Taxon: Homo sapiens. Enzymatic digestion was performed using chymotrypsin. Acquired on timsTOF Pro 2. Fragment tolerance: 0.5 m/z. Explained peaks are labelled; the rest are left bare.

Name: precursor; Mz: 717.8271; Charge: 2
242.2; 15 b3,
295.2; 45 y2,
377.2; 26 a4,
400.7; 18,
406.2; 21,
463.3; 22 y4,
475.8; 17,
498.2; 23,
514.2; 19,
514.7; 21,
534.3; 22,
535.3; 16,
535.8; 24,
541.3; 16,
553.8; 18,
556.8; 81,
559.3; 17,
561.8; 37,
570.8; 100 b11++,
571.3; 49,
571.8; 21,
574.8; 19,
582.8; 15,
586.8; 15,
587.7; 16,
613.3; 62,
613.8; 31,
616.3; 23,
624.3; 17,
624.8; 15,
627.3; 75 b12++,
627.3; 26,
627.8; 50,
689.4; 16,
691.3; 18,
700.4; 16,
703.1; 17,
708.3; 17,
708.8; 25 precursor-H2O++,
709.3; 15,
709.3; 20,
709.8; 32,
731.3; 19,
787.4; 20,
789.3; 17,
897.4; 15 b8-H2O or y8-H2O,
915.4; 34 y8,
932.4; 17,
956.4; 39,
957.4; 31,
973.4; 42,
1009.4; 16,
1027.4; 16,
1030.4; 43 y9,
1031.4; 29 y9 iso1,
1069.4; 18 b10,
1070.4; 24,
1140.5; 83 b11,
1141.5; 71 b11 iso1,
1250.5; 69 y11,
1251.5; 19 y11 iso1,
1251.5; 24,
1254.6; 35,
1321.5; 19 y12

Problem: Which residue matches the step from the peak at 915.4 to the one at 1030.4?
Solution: The step is 115.0; aspartate (D) has residue mass 115.0 and matches it.

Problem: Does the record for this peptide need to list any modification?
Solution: No.

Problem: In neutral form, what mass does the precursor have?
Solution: The calculation (m/z − 1.00728) × 2 returns 1433.640 Da.

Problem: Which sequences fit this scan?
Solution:
- LAGYDEHEGPALY, 99%

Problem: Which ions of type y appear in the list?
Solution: y2, y4, y8, y9, y11 and y12.

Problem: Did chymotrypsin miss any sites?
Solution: Yes, 3: after L1, Y4 and L12.